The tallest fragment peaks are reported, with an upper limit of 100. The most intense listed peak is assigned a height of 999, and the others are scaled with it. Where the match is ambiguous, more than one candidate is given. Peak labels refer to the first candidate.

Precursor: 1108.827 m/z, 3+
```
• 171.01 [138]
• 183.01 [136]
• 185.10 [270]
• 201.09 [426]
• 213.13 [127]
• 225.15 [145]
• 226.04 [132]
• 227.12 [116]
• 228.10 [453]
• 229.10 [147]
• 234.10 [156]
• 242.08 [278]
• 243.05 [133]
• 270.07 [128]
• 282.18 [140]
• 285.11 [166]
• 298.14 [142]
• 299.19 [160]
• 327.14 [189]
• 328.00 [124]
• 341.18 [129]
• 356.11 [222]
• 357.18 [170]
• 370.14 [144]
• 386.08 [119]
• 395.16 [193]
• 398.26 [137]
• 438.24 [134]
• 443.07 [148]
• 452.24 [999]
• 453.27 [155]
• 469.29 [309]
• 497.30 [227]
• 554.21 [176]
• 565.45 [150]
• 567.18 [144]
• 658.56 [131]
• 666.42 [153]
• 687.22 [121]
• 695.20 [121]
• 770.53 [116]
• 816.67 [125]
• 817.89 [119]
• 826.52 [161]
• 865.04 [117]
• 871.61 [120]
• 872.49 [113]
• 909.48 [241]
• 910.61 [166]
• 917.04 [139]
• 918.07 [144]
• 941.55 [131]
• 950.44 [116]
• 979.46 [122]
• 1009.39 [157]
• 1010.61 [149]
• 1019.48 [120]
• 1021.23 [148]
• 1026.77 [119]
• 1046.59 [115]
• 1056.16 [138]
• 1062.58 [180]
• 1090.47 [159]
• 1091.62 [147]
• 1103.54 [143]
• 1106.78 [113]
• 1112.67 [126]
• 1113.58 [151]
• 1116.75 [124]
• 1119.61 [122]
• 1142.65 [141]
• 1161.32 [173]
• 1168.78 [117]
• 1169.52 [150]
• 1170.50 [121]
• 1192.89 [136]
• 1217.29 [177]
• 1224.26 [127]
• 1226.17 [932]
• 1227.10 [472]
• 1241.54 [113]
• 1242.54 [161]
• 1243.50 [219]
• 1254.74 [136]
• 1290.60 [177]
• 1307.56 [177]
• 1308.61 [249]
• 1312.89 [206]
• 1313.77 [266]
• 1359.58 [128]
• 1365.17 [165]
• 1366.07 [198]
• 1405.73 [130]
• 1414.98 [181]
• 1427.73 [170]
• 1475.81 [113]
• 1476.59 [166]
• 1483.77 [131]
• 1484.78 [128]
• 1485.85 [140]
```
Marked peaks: y2 +SK[+8.0142] 242.08, y4 +PL 452.24, y5 +L 565.45, y6 +T 666.42, y9 +K[+8.0142]ED 1046.59, y11 +ED 1290.60, y12 +D 1405.73, y18²⁺ 1062.58, y21²⁺ +PDD 1226.17, y22²⁺ +Y 1307.56, y23²⁺ +D 1365.17, y24²⁺ +V 1414.98, b3 +GGL 228.10, b4 +V 327.14, b6 +GL 497.30, b27²⁺ 1485.85, a6 469.29, y4 13C 453.27
Suggested sequence: GGLVGLVDYPDDDEDDDEDEDK[+8.0142]EDTLPLSK[+8.0142] (99%)
PTMs: a heavy SILAC label on K22 and a heavy SILAC label on K30
Elemental formula: C126[13C]12H210N28[15N]4O62
Protein match: Serine/threonine-protein phosphatase 4 regulatory subunit 3A (PPP4R3A, Q6IN85)
Measured neutral mass: 3323.459 Da
Order taken from the database: G1-L3, G5-L6, P10-D12, D13-E18, E20-D21, K22-D24, S29-K30

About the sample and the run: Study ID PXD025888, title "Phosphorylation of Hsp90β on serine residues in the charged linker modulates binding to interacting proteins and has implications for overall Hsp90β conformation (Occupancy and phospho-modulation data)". Sample from Homo sapiens. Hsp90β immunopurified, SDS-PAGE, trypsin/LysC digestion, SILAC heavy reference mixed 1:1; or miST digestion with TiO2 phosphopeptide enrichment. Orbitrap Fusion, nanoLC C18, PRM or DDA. The instrument was Orbitrap Fusion. Fragment tolerance: 0.5 m/z.